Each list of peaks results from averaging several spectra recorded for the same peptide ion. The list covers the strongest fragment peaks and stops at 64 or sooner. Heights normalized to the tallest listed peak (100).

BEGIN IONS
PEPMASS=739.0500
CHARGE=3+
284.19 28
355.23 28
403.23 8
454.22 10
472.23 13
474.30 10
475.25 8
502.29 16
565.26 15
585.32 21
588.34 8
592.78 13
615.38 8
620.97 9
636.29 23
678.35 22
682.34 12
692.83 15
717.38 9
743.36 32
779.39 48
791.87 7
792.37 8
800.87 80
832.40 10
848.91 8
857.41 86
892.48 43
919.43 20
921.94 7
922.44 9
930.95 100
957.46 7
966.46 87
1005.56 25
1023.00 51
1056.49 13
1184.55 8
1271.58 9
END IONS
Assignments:
930.95 y(18)^2
966.46 y(19)^2
857.41 y(17)^2
800.87 y(16)^2
1023.00 y(20)^2
743.36 y(15)^2
284.19 b(3)
355.23 b(4)
636.29 y(13)^2
919.43 y(9)
502.29 b(5)
692.83 y(14)^2
1056.49 y(10)
592.78 y(12)^2
682.34 y(20)^3
832.40 y(8)
474.30 a(5)
922.44 y(18)-H2O^2 isotope
717.38 y(7)
1271.58 y(13)
615.38 b(6)
1184.55 y(12)
588.34 y(6)
475.25 y(5)
792.37 y(16)-H2O^2 isotope
921.94 y(18)-H2O^2
791.87 y(16)-H2O^2
957.46 y(19)-H2O^2
Proposed peptides: {"AVLAFLDTLSGAHSDELAAASR": "99%"}
Mods: none; Formula: C96H155N27O33; Matched intensity: 76%; Bond coverage: 15 of 21

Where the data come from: The sample derives from Zea mays. Fragmentation by CID.